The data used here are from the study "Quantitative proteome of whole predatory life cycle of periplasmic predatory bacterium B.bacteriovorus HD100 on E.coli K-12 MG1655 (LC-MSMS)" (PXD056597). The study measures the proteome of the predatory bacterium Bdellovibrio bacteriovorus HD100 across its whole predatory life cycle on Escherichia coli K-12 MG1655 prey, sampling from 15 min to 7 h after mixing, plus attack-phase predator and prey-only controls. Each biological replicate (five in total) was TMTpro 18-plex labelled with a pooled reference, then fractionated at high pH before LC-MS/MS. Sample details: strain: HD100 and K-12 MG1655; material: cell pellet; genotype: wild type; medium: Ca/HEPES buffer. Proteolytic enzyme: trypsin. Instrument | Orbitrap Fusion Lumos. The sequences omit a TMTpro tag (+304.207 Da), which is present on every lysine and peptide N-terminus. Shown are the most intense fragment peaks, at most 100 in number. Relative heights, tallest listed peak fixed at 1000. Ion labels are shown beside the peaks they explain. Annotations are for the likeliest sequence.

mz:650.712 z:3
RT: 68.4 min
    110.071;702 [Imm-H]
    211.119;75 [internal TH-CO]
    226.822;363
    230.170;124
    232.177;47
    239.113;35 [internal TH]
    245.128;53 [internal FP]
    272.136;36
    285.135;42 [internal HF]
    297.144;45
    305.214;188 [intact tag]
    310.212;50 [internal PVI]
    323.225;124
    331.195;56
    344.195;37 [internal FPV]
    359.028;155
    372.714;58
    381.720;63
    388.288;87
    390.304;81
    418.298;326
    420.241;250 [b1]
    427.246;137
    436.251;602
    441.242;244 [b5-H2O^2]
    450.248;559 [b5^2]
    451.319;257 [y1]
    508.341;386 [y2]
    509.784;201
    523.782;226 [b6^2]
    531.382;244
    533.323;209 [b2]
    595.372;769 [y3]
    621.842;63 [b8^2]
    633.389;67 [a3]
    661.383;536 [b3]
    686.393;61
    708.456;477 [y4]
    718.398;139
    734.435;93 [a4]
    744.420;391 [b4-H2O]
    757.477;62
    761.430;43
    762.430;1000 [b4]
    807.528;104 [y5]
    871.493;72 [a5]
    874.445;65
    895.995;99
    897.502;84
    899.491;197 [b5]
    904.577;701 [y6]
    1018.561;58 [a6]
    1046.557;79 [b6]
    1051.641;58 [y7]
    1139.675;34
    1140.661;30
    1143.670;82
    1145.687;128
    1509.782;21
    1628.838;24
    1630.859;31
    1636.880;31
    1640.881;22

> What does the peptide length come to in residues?
12 residues.

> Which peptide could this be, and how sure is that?
- DLQTHFPVISGK (secure, 99%)

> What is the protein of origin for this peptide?
TPM domain-containing protein (Bd1209, Q6MNN5), residues 191 to 202.

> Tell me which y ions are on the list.
y1, y2, y3, y4, y5, y6 and y7.

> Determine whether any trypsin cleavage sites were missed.
None.